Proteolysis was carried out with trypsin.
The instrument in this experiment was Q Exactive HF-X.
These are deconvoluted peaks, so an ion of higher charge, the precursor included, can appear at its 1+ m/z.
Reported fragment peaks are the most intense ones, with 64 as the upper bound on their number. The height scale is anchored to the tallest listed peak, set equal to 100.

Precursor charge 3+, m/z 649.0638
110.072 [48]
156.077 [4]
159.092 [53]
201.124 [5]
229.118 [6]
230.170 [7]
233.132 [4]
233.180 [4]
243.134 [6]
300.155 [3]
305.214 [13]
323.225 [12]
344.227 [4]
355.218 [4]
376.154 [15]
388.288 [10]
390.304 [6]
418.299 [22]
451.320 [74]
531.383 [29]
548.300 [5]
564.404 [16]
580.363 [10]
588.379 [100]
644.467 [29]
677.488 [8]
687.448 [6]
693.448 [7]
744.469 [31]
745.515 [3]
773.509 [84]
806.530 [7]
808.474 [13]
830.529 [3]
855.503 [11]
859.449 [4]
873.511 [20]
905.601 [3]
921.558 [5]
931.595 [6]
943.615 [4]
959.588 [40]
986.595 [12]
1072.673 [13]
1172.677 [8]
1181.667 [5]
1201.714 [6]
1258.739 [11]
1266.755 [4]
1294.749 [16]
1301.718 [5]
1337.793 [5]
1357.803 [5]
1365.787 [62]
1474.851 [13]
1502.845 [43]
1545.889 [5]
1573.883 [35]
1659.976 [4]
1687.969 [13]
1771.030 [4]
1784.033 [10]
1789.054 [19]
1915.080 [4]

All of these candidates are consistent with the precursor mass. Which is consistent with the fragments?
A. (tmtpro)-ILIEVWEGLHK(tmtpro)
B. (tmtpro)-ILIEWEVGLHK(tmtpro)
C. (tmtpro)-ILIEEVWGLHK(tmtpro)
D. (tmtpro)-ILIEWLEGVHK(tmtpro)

Option D.

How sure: firm
Ions assigned:
110.072 → imm. H
159.092 → imm. W
243.134 → int IE
300.155 → int LEG
305.214 → whole tag
344.227 → y3²⁺
390.304 → a1
418.299 → b1
451.320 → y1
531.383 → b2
588.379 → y2
644.467 → b3
687.448 → y3
744.469 → y4
745.515 → a4
773.509 → b4
855.503 → y5-H2O
873.511 → y5
931.595 → a5
959.588 → b5
986.595 → y6
1072.673 → b6
1172.677 → y7
1201.714 → b7
1258.739 → b8
1301.718 → y8
1357.803 → b9